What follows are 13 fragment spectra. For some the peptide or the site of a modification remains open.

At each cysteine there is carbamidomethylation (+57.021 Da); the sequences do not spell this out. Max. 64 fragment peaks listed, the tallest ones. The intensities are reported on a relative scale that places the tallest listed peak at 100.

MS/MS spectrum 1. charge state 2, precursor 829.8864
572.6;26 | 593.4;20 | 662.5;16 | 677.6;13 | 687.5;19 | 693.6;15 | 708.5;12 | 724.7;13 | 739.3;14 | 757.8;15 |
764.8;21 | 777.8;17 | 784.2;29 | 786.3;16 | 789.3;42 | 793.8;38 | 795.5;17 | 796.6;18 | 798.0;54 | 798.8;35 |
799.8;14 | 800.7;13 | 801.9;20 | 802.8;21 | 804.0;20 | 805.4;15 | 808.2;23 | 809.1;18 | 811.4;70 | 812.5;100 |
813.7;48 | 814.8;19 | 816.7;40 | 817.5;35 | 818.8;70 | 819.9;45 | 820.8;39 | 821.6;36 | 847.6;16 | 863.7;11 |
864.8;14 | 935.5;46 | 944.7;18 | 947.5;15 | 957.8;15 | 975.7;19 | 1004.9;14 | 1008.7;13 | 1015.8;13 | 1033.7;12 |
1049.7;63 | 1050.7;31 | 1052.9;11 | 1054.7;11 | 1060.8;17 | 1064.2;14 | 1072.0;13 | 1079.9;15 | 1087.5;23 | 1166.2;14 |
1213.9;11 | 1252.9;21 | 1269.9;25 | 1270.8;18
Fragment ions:
  572.6 y5
  687.5 y6 +D
  935.5 y8 +TM[Oxidation]
  1049.7 y9 +N
  1269.9 y11 +GY
  724.7 b7
  1087.5 b10 +TM[Oxidation]D
  593.4 b6-NH3
  1050.7 y9 M+1
  1270.8 y11 M+1
Proposed peptide: FGNAGYNTM[Oxidation]DNGLLR [0.90]
Explained intensity: 18%; Measured neutral mass: 1657.758 Da; Stretches of unproven order: F1-A4, G5-Y6, T8-M9, N11-R15

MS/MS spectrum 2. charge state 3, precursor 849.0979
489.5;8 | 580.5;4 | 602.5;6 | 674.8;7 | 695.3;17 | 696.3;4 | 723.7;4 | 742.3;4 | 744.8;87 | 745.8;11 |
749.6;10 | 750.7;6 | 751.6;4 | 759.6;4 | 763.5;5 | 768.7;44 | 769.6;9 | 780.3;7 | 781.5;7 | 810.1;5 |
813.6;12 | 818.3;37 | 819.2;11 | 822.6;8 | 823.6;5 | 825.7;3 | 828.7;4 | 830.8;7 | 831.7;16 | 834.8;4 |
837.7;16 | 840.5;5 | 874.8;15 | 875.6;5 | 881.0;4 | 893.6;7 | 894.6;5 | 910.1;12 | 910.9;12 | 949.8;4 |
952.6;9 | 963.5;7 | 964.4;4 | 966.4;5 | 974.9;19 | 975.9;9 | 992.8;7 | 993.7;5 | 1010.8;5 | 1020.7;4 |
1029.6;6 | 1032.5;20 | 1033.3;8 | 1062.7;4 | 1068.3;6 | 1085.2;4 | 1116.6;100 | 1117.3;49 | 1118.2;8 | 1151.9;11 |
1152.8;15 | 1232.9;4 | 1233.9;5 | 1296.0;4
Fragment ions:
  489.5 y5
  602.5 y6 +I
  749.6 y7 +F
  695.3 y13^2
  768.7 y14^2 +M[Oxidation]
  818.3 y15^2 +V
  874.8 y16^2 +L
  910.1 y17^2 +A
  974.9 y18^2 +E
  1032.5 y19^2 +D
  1116.6 y21^2 +PA
  744.8 y21^3
  1151.9 y22^2 +A
  780.3 b8-H2O
  750.7 y7 M+1
Proposed peptide: ENAPADEALVM[Oxidation]RPADSLFIGGISR [0.99]
Explained intensity: 52%; Measured neutral mass: 2544.272 Da; Stretches of unproven order: E1-N2, P4-A5, R12-L17, G20-R24

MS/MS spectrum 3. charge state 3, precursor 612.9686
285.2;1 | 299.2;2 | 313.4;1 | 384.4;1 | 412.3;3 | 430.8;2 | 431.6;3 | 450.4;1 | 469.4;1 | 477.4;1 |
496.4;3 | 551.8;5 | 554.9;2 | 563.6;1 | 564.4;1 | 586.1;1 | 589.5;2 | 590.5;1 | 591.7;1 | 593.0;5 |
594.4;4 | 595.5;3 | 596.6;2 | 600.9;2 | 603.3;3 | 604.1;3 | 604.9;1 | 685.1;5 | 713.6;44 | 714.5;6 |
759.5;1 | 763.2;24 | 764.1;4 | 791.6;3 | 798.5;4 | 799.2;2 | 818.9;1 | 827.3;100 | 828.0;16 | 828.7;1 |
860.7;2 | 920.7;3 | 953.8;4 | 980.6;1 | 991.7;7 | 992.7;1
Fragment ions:
  604.1 y5
  554.9 y10^2
  685.1 y12^2 +FI
  713.6 y13^2 +G
  763.2 y14^2 +V
  798.5 y15^2 +A
  827.3 y16^2 +G
  551.8 y16^3
  589.5 y17^3 +I
  412.3 b5
Proposed peptide: AIGAVGFIM[Oxidation]GNDADGKER [0.90]
Explained intensity: 67%; Measured neutral mass: 1835.884 Da; Stretches of unproven order: F7-I8, M9-A13, D14-R18

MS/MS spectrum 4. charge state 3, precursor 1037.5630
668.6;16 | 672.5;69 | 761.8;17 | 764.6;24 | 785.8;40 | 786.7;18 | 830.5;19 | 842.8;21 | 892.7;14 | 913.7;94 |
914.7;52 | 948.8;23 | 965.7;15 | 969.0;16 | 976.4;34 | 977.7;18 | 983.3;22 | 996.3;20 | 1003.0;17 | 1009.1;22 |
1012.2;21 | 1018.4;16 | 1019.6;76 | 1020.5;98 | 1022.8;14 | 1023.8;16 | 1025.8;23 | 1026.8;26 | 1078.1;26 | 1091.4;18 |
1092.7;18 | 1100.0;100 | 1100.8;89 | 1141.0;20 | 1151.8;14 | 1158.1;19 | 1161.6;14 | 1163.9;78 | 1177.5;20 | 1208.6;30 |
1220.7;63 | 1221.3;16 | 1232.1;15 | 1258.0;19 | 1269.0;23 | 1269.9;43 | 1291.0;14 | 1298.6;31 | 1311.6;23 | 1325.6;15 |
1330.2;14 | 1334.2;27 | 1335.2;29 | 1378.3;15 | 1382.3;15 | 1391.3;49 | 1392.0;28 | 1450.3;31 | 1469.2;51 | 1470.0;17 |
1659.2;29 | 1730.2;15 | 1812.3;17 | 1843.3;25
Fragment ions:
  672.5 y6
  785.8 y7 +I
  913.7 y9 +GA
  1026.8 y10 +L
  1269.0 y12 +QN
  1298.6 y24^2
  1269.9 b12
  1659.2 b15 +EFL
  1730.2 b16 +A
  1843.3 b17 +I
  1100.0 b20^2 +QNL
  1163.9 b22^2 +GA
  1469.2 b28^2
  764.6 b14-H2O^2
  1325.6 b25-H2O^2
  1025.8 a10
  1141.0 y11 or b11
  786.7 y7 M+1
  914.7 y9 M+1
Proposed peptide: IVESSPALQQSEEFLAIQNLGAIDILGVR [0.90]
Explained intensity: 40%; Protein's organism: Selaginella moellendorffii; Measured neutral mass: 3109.667 Da; Stretches of unproven order: I1-S5, P6-E12, E13-L15, Q18-N19, G21-A22, D24-V28

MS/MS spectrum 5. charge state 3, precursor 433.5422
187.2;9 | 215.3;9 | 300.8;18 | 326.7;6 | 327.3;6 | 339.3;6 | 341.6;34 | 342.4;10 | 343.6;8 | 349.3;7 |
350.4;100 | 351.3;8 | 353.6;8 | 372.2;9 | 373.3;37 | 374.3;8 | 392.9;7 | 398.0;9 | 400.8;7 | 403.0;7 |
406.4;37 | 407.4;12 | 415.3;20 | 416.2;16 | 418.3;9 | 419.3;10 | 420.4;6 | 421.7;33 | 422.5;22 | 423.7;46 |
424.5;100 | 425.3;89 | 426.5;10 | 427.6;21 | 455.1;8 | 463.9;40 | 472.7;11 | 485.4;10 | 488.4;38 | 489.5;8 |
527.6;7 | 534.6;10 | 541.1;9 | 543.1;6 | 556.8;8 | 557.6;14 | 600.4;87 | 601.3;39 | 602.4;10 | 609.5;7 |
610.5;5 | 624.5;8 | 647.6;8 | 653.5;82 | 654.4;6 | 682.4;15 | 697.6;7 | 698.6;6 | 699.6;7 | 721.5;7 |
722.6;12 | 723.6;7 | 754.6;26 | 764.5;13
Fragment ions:
  373.3 y3 +PTR
  488.4 y4 +D
  699.6 y6 +PN
  350.4 y6^2
  372.2 b3 +HAY
  485.4 b4 +I
  600.4 b5 +D
  300.8 b5^2
  697.6 b6 +P
  349.3 b6^2
  406.4 b7^2 +N
  463.9 b8^2 +D
  374.3 y3 M+1
  489.5 y4 M+1
  601.3 b5 M+1
Proposed peptide: HAYIDPNDPTR [0.99]
Explained intensity: 36%; Protein's organism: Selaginella moellendorffii; Measured neutral mass: 1297.605 Da; Stretches of unproven order: H1-Y3, P9-R11

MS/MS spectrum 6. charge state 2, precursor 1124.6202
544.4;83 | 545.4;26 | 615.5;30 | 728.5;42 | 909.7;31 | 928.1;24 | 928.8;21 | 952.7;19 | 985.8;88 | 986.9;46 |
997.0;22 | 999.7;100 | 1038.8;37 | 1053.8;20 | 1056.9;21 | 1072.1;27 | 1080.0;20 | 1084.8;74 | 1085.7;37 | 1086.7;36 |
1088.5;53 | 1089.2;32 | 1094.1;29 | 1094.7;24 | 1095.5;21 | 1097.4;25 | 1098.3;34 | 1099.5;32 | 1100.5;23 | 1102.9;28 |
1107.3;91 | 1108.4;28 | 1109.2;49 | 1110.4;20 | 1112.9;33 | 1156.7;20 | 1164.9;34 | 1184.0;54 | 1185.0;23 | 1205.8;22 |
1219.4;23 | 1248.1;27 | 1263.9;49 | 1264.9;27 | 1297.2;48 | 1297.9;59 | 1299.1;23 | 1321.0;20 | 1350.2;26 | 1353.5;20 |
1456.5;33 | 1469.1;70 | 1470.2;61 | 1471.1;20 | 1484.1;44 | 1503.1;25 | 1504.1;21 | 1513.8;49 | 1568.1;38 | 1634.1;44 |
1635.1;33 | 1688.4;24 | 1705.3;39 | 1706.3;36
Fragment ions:
  544.4 y5
  615.5 y6 +A
  728.5 y7 +L
  928.8 y9 +TV
  985.8 y10 +G
  1084.8 y11 +V
  1184.0 y12 +V
  1297.2 y13 +I
  1469.1 y15 +GD
  1568.1 y16 +V
  952.7 b10
  1164.9 b12 +IV
  1263.9 b13 +V
  1321.0 b14 +G
  1634.1 b17 +TVL
  1705.3 b18 +A
  1503.1 b16-H2O
  545.4 y5 M+1
  986.9 y10 M+1
  1085.7 y11 M+1
  1185.0 y12 M+1
  1264.9 b13 M+1
  1470.2 y15 M+1
  1635.1 b17 M+1
  1706.3 b18 M+1
Proposed peptide: VGLNPAEVGDIVVGTVLAPGSQR [0.90]
Explained intensity: 46%; Measured neutral mass: 2247.226 Da; Stretches of unproven order: V1-E7, G9-D10, T15-V16, P19-R23

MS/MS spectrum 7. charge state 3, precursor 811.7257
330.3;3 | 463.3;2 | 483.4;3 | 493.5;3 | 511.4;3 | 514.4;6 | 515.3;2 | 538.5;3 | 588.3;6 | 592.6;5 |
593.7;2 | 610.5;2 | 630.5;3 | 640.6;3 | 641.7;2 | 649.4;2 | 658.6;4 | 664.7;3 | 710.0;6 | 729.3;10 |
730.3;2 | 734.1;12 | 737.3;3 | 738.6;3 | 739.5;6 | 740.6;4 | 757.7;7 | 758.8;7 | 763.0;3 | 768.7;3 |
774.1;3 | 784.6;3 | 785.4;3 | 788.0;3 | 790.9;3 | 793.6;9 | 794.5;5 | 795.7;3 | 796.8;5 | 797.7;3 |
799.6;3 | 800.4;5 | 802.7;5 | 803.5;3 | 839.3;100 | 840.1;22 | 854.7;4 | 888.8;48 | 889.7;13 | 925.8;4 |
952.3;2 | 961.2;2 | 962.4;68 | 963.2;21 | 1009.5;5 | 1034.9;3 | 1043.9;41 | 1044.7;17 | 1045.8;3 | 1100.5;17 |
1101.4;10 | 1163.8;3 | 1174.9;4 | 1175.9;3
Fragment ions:
  514.4 y4
  854.7 y7 +PKD
  925.8 y8 +A
  664.7 y12^2
  729.3 y13^2 +E
  888.8 y16^2 +VGY
  962.4 y17^2 +F
  1043.9 y18^2 +Y
  1100.5 y19^2 +L
  734.1 y19^3
  511.4 b4
  658.6 b5 +F
  839.3 y15^2 or b15^2
  515.3 y4 M+1
Proposed peptide: FSLYFVGYEDSAEAPKDPIER [0.99]
Explained intensity: 57%; Measured neutral mass: 2432.155 Da; Stretches of unproven order: F1-S2, V6-Y8, D10-E13, P15-D17, P18-R21

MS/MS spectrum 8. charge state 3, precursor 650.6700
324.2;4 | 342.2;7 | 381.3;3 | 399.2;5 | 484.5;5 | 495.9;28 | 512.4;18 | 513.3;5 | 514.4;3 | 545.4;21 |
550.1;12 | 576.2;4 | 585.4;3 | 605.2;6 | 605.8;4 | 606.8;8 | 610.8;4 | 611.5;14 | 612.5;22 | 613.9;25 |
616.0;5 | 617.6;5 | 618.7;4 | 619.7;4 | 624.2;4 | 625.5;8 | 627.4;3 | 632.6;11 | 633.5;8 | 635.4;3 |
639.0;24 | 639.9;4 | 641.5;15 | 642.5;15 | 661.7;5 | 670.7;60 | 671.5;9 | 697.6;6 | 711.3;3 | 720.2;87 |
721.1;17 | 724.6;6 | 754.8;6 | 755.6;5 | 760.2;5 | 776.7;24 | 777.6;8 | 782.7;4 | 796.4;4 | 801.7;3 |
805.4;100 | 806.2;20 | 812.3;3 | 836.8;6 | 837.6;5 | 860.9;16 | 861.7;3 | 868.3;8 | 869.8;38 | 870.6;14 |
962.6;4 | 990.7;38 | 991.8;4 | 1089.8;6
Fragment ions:
  550.1 y10^2
  613.9 y11^2 +Q
  670.7 y12^2 +I
  720.2 y13^2 +V
  776.7 y14^2 +L
  805.4 y15^2 +G
  869.8 y16^2 +E
  612.5 y17^3 +P
  342.2 b3 +DPE
  399.2 b4 +G
  611.5 b6 +LV
  724.6 b7 +I
  627.4 y6-H2O
Proposed peptide: DPEGLVIQNTTHEQAVAK [0.90]
Explained intensity: 49%; Protein's organism: Selaginella moellendorffii; Measured neutral mass: 1948.988 Da; Stretches of unproven order: N9-K18

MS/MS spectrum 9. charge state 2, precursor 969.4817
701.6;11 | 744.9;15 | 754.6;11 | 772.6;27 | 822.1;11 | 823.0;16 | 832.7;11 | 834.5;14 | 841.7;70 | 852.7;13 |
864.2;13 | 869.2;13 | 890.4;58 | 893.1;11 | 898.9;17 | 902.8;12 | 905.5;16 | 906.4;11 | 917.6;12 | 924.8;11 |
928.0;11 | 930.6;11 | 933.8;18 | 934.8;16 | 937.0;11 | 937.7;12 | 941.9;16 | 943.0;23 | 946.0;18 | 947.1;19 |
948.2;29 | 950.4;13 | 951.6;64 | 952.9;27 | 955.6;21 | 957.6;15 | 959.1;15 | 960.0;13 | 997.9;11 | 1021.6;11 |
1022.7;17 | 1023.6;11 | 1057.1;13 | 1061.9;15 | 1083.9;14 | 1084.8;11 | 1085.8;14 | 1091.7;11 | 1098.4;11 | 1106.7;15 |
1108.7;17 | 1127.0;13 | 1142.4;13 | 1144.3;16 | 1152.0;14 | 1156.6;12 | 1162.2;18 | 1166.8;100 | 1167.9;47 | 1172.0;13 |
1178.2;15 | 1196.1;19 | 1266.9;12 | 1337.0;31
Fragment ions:
  941.9 y8
  1166.8 y10 +PQ
  1337.0 y12 +GL
  841.7 y15^2 +PTF
  772.6 b9
  754.6 b9-H2O
  1108.7 b12-H2O
  1167.9 y10 M+1
Proposed peptide: AGGAPTFGLPQEGGFYVNR [0.90]
Explained intensity: 26%; Protein's organism: Selaginella moellendorffii; Measured neutral mass: 1936.949 Da; Stretches of unproven order: A1-A4, P5-F7, G8-L9, P10-Q11, E12-R19

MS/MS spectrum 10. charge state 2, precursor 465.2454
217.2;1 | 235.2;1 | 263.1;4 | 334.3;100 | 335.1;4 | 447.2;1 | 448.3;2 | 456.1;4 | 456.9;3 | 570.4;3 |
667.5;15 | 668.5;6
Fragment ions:
  570.4 y5
  667.5 y6 +P
  334.3 y6^2
  263.1 b2 +FD
  235.2 a2
  668.5 y6 M+1
Proposed peptide: FDPPQGIR [0.90]
Explained intensity: 90%; Measured neutral mass: 928.476 Da; Stretches of unproven order: F1-D2, P4-R8

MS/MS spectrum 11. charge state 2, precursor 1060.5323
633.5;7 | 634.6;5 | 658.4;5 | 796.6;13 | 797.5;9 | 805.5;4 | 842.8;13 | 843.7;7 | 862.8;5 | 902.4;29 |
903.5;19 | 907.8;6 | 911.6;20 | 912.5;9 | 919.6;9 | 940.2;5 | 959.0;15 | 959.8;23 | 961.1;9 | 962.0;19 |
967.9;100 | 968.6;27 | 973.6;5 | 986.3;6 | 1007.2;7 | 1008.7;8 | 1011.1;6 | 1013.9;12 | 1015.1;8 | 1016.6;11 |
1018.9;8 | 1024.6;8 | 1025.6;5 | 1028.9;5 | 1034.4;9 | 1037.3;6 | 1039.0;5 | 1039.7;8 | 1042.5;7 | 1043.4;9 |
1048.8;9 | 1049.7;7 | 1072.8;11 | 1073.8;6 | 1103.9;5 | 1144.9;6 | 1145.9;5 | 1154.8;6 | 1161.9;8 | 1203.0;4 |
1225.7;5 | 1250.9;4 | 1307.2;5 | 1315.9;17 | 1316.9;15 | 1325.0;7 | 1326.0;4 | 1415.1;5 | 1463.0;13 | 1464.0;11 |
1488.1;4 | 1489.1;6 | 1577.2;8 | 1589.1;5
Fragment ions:
  633.5 y6
  796.6 y7 +Y
  959.8 y8 +Y
  1072.8 y9 +L
  1315.9 y11 +NE
  1463.0 y12 +F
  967.9 y17^2
  805.5 b8
  919.6 b9 +N
  1048.8 b10 +E
  1161.9 b11 +L
  1325.0 b12 +Y
  1589.1 b14 +YT
  1144.9 b11-NH3
  1049.7 b10 M+1
  1073.8 y9 M+1
  1145.9 b11-NH3 M+1
  1316.9 y11 M+1
  1326.0 b12 M+1
  1464.0 y12 M+1
Proposed peptide: VSPSSSLFNELYYTNSAIK [0.99]
Explained intensity: 42%; Protein's organism: Selaginella moellendorffii; Measured neutral mass: 2119.050 Da; Stretches of unproven order: V1-S2, P3-L7, N15-K19

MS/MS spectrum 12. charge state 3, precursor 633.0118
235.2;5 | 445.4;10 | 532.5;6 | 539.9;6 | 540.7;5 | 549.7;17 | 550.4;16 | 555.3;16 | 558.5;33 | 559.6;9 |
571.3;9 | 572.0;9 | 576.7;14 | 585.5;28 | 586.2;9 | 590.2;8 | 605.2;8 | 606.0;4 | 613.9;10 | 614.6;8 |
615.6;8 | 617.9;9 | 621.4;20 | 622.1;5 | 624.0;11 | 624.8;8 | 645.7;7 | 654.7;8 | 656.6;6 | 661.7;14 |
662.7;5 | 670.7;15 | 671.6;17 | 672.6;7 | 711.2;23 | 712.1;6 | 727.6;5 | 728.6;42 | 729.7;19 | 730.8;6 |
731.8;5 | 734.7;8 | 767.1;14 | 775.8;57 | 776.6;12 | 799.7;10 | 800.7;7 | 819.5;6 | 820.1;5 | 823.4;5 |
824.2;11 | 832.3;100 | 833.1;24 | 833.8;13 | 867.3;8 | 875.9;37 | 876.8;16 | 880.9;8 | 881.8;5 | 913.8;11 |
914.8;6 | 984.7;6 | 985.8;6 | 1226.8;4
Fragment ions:
  445.4 y4
  558.5 y5 +I
  671.6 y6 +L
  728.6 y7 +G
  799.7 y8 +A
  913.8 y9 +N
  590.2 y12^2 +HGA
  654.7 y13^2 +E
  711.2 y14^2 +L
  775.8 y15^2 +E
  832.3 y16^2 +I
  555.3 y16^3
  235.2 b2 +FS
  585.5 b11^2
  1226.8 b12 +G
  613.9 b12^2
  670.7 b13^2 +L
  645.7 y13-H2O^2
  576.7 b11-H2O^2
  867.3 b17-H2O^2 or y17-NH3^2
  875.9 y17^2 or b17^2
  559.6 y5 M+1
  672.6 y6 M+1
  729.7 y7 M+1
  914.8 y9 M+1
Proposed peptide: FSIELEHGANAGLINALK [0.99]
Explained intensity: 59%; Protein's organism: Selaginella moellendorffii; Measured neutral mass: 1896.014 Da; Stretches of unproven order: F1-S2, H7-A9, N15-K18

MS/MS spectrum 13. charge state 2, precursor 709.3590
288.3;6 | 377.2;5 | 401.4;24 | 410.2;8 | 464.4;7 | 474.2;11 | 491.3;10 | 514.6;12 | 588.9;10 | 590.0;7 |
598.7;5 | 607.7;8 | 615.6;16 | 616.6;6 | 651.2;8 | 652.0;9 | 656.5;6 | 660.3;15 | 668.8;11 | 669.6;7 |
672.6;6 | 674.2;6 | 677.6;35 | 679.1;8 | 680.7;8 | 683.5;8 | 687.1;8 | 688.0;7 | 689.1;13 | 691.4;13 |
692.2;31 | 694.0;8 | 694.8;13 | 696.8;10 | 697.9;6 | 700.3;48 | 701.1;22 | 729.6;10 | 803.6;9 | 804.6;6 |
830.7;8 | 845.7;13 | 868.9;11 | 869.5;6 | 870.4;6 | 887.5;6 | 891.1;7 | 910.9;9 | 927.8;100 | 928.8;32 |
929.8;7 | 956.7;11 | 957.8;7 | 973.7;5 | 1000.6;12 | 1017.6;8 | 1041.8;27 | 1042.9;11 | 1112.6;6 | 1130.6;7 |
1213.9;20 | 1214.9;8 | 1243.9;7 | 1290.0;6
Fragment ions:
  288.3 y2 +LR
  401.4 y3 +I
  514.6 y4 +I
  615.6 y5 +T
  729.6 y6 +N
  830.7 y7 +T
  927.8 y8 +P
  464.4 y8^2
  1041.8 y9 +N
  1213.9 y11 +GD
  607.7 y11^2
  377.2 b4
  491.3 b5 +N
  803.6 b8 +PTN
  1017.6 b10 +TI
  1130.6 b11 +I
  1243.9 b12 +L
  474.2 b5-NH3
  887.5 b9-NH3
  1000.6 b10-NH3
  1112.6 b11-H2O
  700.3 p-H2O^2
  616.6 y5 M+1
  804.6 b8 M+1
  928.8 y8 M+1
  1042.9 y9 M+1
  1214.9 y11 M+1
Proposed peptide: GM[Oxidation]GDNPTNTIILR [0.65]; or GM[Oxidation]GDNPTNTILLR [0.35]
These differ only by I and L, which have the same mass.
Measured neutral mass: 1416.703 Da

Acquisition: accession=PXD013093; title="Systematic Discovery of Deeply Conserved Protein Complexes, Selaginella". Species: Selaginella moellendorffii. Co-fractionation mass spectrometry of a native protein extract from the spike moss Selaginella moellendorffii to discover conserved protein complexes. One extract from green tissue was separated by size exclusion chromatography and by a triple-column ion exchange series, and each fraction was analysed by LC-MS/MS. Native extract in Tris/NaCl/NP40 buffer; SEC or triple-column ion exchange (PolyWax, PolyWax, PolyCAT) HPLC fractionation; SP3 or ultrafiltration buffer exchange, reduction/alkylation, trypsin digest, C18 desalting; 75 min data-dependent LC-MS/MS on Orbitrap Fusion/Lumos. enzyme=trypsin. Recorded on Orbitrap Fusion Lumos. Fragment masses are of low resolution, good to about 0.5 m/z.